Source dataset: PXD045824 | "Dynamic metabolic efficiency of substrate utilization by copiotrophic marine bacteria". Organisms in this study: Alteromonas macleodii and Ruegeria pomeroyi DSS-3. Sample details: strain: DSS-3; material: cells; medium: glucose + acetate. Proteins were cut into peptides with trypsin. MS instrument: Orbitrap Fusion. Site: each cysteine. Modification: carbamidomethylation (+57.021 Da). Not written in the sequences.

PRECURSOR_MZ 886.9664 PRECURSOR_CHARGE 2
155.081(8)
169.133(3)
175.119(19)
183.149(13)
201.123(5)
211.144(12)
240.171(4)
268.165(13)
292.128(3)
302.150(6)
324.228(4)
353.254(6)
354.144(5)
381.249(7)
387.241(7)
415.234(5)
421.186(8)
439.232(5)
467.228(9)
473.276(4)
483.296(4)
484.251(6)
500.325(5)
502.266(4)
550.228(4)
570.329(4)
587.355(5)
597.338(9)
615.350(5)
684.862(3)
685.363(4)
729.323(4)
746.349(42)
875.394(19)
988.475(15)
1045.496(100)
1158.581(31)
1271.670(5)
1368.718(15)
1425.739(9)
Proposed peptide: LSFGPLLGLEPVEMDR, 0.99
Mods: none
Formula: C80H129N19O24S
Calculated monoisotopic mass: 1771.9179 Da
Matched intensity: 87%
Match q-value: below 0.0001
Taxon: Ruegeria pomeroyi
Residues whose order the peaks leave open: L1-S2, P11-V12, M14-D15
Ions assigned: 1045.496 y9, 746.349 y6, 1158.581 y10, 175.119 y1, 875.394 y7, 988.475 y8, 1368.718 y12, 268.165 GPL internal, 183.149 PL-28 internal, 211.144 PL internal, 1425.739 y13, 597.338 b6-18, 421.186 y3, 155.081 GP internal, 381.249 GPLL internal, 484.251 b5-18, 302.150 FGP internal, 615.350 b6, 1271.670 y11, 587.355 a6, 415.234 FGPL internal, 201.123 b2, 324.228 PLL internal, 502.266 b5, 685.363 y12^2 isotope, 729.323 y6-17, 550.228 y4, 292.128 SFG internal, 684.862 y12^2